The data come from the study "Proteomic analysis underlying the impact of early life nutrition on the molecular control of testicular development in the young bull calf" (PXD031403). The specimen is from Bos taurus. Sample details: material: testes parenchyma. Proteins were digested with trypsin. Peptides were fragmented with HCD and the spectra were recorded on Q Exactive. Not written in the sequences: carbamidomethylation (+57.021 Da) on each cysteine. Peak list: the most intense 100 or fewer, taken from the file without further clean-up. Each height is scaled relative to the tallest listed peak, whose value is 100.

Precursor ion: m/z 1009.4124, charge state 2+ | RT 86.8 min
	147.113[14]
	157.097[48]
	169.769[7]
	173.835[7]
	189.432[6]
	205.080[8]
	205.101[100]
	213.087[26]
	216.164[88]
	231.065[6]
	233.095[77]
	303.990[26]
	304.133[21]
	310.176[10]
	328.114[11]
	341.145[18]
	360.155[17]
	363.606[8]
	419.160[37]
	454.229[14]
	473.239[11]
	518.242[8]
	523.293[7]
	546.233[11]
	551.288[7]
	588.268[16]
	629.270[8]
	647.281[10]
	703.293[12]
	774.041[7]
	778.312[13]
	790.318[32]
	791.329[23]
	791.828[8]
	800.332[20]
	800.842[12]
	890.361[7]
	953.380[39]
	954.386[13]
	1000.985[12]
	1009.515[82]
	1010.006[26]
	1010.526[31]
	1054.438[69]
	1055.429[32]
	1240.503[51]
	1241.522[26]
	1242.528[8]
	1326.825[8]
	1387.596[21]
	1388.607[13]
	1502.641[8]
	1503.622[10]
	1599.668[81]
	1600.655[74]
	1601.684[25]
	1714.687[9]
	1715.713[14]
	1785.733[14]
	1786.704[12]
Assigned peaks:
y1 147.11
y2 310.18
y3 473.24
y4 588.27
y5 703.29
y6 790.32
y7 953.38
y8 1054.44
y9 1240.50
y10 1387.60
y12 1599.67
y12 2+ 800.33
y13 1714.69
y14 1785.73
b2 233.10
b3 304.13
b4 419.16
b7 778.31
a2 205.10
internal DP 213.09
internal DPD 328.11
internal PDF 360.16
internal PDFW 546.23
internal PDFWT 647.28
y6 iso1 791.33
y7 iso1 954.39
y10 iso1 1388.61
First choice: TMADPDFWTYSDDYYK, very high, 99%
Molecular formula: C93H120N18O31S
Theoretical neutral mass: 2016.8088 Da
Error: +0.7 ppm
Matched intensity: 54%
Bonds covered: 13 of 15
From protein: RING-type E3 ubiquitin transferase (PJA1, Q0V7P2)
Location: 289-304
Organism: Bos taurus
Precursor neutral mass: 2016.810 Da
Residues whose order the peaks leave open: T1-M2, P5-D6